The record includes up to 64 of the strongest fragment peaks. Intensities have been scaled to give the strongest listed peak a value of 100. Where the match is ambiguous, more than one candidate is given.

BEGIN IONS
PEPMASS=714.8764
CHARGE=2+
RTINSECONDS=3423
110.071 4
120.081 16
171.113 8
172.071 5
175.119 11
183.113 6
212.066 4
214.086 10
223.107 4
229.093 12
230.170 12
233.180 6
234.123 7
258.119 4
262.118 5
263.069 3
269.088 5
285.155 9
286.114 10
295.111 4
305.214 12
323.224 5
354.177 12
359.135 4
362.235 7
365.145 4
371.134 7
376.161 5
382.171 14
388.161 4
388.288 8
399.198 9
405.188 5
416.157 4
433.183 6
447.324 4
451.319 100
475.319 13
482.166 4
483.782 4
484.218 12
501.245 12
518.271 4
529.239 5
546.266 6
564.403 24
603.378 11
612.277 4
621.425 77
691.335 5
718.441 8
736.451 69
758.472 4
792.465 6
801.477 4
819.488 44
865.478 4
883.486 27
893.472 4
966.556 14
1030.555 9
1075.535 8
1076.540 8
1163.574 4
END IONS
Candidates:
1) IGNNFM[Oxidation]DGLK[TMTpro], 99%
Formula: C56[13C]7H102N14[15N]2O19S; Calculated monoisotopic mass: 1427.7403 Da; Matched intensity: 69%; Bond coverage: 8 of 9; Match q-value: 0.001; Organism: Homo sapiens; Residues whose order the peaks leave open: I1-G2
Assigned peaks:
120.08,Imm-F
171.11,b2+
172.07,internal GN
229.09,internal NN
234.12,internal NF-CO
262.12,internal NF
263.07,internal M[Oxidation]D
285.16,b3+
286.11,internal GNN
295.11,internal FM[Oxidation]
305.21,tag ion
376.16,internal NNF
382.17,b4-NH3+
399.20,b4+
433.18,internal GNNF
451.32,y1+
518.27,a5+
529.24,b5-NH3+
546.27,b5+
564.40,y2+
621.43,y3+
718.44,y4-H2O+
736.45,y4+
819.49,y5-CH4SO+
865.48,y5-H2O+
883.49,y5+
966.56,y6-CH4SO+
1030.56,y6+

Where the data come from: organism=Homo sapiens. The peptides result from digestion with trypsin. Spectra from Orbitrap Exploris 480, fragmentation method HCD.